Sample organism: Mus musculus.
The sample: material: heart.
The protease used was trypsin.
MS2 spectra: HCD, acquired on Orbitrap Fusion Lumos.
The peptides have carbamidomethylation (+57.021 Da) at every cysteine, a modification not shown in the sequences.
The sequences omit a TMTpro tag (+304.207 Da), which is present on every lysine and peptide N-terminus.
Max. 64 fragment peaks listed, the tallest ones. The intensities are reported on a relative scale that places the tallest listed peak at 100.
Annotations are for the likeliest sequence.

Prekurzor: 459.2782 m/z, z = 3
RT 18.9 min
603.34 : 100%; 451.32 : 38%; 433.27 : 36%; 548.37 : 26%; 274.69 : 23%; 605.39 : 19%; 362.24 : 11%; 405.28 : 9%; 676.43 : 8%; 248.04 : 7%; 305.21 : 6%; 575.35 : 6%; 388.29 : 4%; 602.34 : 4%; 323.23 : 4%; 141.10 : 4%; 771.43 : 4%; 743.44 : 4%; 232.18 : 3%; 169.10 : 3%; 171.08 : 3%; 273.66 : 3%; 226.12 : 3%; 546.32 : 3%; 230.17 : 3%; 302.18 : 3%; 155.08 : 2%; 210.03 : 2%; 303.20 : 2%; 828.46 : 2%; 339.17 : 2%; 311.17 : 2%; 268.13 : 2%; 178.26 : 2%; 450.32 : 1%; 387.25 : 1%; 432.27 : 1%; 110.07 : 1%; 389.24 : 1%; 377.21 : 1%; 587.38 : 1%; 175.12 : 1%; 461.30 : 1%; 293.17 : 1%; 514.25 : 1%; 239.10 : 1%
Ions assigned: 603.34 b4, 451.32 y1, 433.27 b2, 548.37 y2, 274.69 y2^2+, 605.39 y3, 362.24 b1, 405.28 a2, 676.43 y4, 305.21 tag ion, 575.35 a4, 141.10 PA-CO internal, 771.43 b6, 743.44 a6, 169.10 PA internal, 171.08 P[+15.9949]G internal, 226.12 GPA internal, 546.32 b3, 155.08 GP internal, 303.20 y3^2+, 828.46 b7, 339.17 AP[+15.9949]GP internal, 268.13 P[+15.9949]GP internal, 387.25 y5^2+, 587.38 y3-H2O
ID: GAP[+15.9949]GPAGPK, probability 0.90
Molecular formula: C49[13C]14H104N12[15N]4O17; Precursor mass error: +0.8 ppm; Backbone bonds with an ion: 8 of 8; Order not fixed by the main ion series: none